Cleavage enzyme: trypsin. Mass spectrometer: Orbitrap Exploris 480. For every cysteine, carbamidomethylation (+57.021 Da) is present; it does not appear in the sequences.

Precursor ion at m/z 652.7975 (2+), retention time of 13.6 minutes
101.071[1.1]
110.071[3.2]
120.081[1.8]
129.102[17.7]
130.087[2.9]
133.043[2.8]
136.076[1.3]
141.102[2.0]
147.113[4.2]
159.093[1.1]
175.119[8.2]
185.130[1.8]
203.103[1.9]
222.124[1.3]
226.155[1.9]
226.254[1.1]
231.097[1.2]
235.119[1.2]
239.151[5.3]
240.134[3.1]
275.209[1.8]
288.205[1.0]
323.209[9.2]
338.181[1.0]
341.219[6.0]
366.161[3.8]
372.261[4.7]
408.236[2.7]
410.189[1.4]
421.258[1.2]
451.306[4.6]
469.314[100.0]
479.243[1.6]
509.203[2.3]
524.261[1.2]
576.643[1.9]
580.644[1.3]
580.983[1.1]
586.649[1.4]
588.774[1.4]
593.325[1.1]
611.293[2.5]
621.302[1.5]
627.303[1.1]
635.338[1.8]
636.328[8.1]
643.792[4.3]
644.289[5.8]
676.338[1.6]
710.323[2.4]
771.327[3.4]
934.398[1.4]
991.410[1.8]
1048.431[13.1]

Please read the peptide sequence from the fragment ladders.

The precursor is at m/z 652.7975, its charge is 2+, and its neutral mass is 1303.580 Da.

y ladder, read from the C-terminal end, beginning with water plus a proton (19.018):
y1 175.119: +156.101 = R
y2 338.181: +163.062 = Y
y3 524.261: +186.080 = W
y4 611.293: +87.032 = S
y5 771.327: +160.034 = C(+57.02)
y6 934.398: +163.071 = Y
y7 991.410: +57.012 = G
y8 1048.431: +57.021 = G
From the last y ion to the intact peptide (MH+): 256.16 = maybe K + Q; order not shown

Combined: (256.16 Da)GGYCSWYR. These steps give only the mass of each gap.

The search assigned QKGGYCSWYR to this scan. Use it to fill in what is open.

The gap of 256.16 is QK, calculated 256.154.
Calculated mass 1303.577 Da; observed 1303.580 Da.

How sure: almost certain
Fragment matches: 101.07 -> a1+, 133.04 -> C(cam) immonium, 136.08 -> Y immonium, 159.09 -> W immonium, 175.12 -> y1+, 239.15 -> b2-H2O+, 240.13 -> b2-NH3+, 338.18 -> y2+, 524.26 -> y3+, 588.77 -> y9++, 611.29 -> y4+, 643.79 -> p-H2O++, 644.29 -> p-NH3++, 771.33 -> y5+, 934.40 -> y6+, 991.41 -> y7+, 1048.43 -> y8+